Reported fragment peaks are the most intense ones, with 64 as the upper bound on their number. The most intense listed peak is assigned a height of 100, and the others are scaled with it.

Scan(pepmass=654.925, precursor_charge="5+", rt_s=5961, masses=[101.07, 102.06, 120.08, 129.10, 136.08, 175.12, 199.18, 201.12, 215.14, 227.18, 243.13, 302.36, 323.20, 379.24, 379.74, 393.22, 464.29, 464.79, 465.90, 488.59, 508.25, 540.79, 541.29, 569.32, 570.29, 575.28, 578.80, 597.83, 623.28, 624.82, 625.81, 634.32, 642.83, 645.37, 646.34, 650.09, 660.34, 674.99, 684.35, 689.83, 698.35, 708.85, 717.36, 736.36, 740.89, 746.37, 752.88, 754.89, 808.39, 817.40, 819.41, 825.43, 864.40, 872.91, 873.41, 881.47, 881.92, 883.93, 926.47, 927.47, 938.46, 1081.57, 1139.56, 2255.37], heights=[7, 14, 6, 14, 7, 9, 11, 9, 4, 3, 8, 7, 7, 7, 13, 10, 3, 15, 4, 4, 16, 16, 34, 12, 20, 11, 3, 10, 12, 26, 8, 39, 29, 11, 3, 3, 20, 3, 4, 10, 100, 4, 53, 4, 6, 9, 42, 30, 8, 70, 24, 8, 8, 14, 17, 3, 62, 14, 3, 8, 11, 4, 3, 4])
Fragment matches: 175.12 y1 +R, 393.22 y3 +AF, 508.25 y4 +D, 623.28 y5 +D, 736.36 y6 +L, 575.28 y9 2+ +RQE, 624.82 y10 2+ +V, 660.34 y11 2+ +A, 717.36 y12 2+ +N, 752.88 y13 2+ +A, 817.40 y14 2+ +E, 881.92 y15 2+ +E, 938.46 y16 2+ +L, 1139.56 b10, 570.29 b10 2+, 634.32 b11 2+ +Q, 698.35 b12 2+ +Q, 465.90 b12 3+, 754.89 b13 2+ +L, 819.41 b14 2+ +E, 883.93 b15 2+ +E, 674.99 b18 3+ +ANA, 708.85 y12-NH3 2+, 808.39 y14-H2O 2+, 872.91 y15-H2O 2+, 873.41 y15-NH3 2+, 120.08 b2-H2O 2+, 689.83 b12-NH3 2+, 746.37 b13-NH3 2+, 201.12 int VT, 215.14 int LE-CO, 243.13 int LE, 101.07 imm(Q), 102.06 imm(E)
Proposed peptide: KQVTESSHLEQQLEEANAVRQELDDAFR
Confidence in the match: very high, 99%
Mods: none | Intensity explained: 72% | Bonds covered: 15 of 27 | Source protein: Serine/threonine-protein kinase MRCK alpha (CDC42BPA, Q5VT25) | Measured neutral mass: 3269.589 Da

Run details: The sample material stems from Homo sapiens. Sample conditions: material: cultured breast cancer cells. Protease: trypsin. Fragmentation was done with HCD.